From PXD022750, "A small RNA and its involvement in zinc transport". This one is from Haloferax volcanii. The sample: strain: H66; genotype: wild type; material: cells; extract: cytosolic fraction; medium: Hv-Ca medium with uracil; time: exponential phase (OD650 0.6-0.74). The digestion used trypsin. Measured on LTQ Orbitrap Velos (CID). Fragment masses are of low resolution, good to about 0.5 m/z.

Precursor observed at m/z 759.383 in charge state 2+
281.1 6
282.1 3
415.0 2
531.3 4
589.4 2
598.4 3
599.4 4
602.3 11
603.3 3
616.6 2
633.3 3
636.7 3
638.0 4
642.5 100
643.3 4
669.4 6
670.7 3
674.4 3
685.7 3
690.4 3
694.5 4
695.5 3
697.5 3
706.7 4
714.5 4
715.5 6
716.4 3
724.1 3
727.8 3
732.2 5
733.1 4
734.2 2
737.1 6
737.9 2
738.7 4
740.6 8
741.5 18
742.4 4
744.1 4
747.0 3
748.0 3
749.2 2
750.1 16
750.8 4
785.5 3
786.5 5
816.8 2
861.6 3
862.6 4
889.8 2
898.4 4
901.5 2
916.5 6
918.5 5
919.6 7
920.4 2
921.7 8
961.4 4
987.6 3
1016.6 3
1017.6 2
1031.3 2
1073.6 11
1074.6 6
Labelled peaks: {"y4": 531.3, "y5": 602.3, "y6": 715.5, "y7": 786.5, "y8": 901.5, "y9": 1016.6, "y10": 1073.6, "y12++": 642.5, "b9": 916.5, "b10": 987.6, "b6-H2O": 599.4, "b8-H2O": 785.5, "b9-H2O": 898.4, "a6": 589.4, "precursor-H2O++": 750.1, "y5 13C": 603.3, "y6 13C": 716.4, "y10 13C": 1074.6}
Leading candidate: FSPLGDDAIAEQVR
Est. probability: 99%
Bond coverage: 8 of 13
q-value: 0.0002
From protein: Replication factor C small subunit (rfcS, A0A558FSZ8)
Protein's organism: Haloferax volcanii
Residues the ladder does not order: F1-S2, P3-L4, E11-R14